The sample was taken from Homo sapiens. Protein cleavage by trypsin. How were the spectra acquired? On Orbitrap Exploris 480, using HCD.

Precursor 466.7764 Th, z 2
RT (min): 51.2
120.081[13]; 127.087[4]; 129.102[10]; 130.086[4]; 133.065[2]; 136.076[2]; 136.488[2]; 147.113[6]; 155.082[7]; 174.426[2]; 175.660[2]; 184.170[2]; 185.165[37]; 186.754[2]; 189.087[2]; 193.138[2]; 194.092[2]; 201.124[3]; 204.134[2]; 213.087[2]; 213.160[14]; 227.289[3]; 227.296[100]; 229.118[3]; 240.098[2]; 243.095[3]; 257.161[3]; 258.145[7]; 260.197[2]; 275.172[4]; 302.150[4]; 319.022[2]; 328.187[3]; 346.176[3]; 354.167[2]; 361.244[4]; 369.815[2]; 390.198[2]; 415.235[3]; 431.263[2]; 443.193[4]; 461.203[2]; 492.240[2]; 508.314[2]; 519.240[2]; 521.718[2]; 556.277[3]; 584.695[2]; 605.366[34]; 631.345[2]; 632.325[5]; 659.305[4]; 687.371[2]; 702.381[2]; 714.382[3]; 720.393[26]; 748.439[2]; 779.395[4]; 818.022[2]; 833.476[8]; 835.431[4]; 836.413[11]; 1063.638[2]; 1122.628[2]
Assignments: immonium F = 120.081; y1-H2O = 129.102; y1-NH3 = 130.086; y1 = 147.113; a2 = 185.165; b2 = 213.160; y2 = 260.197; b3 = 328.187; internal-PFT = 346.176; y3 = 361.244; internal-DPFT = 461.203; y4 = 508.314; y5 = 605.366; y6-H2O = 702.381; y6 = 720.393; y7 = 833.476
First choice: VLDPFTIK (strong)
Elemental formula: C45H73N9O12; Monoisotopic mass: 931.5379 Da; Matched intensity: 43%; Residues whose order the peaks leave open: none